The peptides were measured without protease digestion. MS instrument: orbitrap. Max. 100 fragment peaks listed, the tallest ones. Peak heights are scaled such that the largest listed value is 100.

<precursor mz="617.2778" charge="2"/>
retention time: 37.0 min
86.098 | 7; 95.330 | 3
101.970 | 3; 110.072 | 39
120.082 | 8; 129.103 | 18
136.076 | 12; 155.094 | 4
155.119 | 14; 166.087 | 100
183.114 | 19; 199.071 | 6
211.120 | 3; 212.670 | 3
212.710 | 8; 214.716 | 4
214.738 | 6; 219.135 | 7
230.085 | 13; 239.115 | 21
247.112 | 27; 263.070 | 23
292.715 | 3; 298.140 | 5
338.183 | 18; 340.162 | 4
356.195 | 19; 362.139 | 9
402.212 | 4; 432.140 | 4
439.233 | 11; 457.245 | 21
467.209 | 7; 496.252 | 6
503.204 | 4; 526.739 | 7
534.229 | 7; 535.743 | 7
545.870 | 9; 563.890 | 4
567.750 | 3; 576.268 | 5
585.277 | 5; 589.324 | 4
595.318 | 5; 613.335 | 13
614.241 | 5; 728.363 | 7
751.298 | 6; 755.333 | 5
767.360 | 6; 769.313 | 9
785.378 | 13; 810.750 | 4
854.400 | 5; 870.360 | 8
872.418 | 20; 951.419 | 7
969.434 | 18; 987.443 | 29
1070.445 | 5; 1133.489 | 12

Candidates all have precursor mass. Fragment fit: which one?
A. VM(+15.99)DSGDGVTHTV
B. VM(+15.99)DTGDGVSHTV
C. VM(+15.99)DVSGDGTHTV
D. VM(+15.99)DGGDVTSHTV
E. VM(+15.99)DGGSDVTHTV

A.

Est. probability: 99%
Annotation: 110.072 -> immonium H, 183.114 -> b2-CH4SO, 219.135 -> y2, 247.112 -> b2, 298.140 -> b3-CH4SO, 338.183 -> y3-H2O, 340.162 -> int THT, 356.195 -> y3, 362.139 -> b3, 439.233 -> y4-H2O, 457.245 -> y4, 535.743 -> y11-CH4SO++, 567.750 -> y11++, 585.277 -> prec-CH4SO++, 595.318 -> y6-H2O, 613.335 -> y6, 614.241 -> b7-CH4SO, 728.363 -> y7, 785.378 -> y8, 854.400 -> y9-H2O, 872.418 -> y9, 951.419 -> b10-CH4SO, 969.434 -> y10-H2O, 987.443 -> y10